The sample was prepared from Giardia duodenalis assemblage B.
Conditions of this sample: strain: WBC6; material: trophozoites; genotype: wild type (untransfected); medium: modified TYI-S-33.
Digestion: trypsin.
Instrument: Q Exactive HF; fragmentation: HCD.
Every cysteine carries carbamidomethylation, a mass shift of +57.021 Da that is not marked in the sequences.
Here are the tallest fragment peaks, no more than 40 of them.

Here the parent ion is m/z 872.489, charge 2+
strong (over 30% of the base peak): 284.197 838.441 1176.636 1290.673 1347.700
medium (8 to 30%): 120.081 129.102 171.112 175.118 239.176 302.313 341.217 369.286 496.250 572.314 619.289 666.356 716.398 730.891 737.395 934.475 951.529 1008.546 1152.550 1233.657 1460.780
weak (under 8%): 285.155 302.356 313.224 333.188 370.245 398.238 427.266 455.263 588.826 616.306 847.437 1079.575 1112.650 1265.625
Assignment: IGIIGGGPAGLTAGIYASR
Assignment confidence: 0.99
Next best: none close
PTMs: none; Molecular formula: C78H130N22O23; Calculated mass: 1742.9679 Da; Intensity explained: 70%; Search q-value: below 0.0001
Fragment annotation: y1+ = 175.118, y3+ = 333.188, y4+ = 496.250, y6+ = 666.356, y7+ = 737.395, y8+ = 838.441, y9+ = 951.529, y10+ = 1008.546, y11+ = 1079.575, y12+ = 1176.636, y12++ = 588.826, y13+ = 1233.657, y14+ = 1290.673, y15+ = 1347.700, y16+ = 1460.780, y16++ = 730.891, b2+ = 171.112, b3+ = 284.197, IGGG internal = 285.155, GIIG internal = 341.217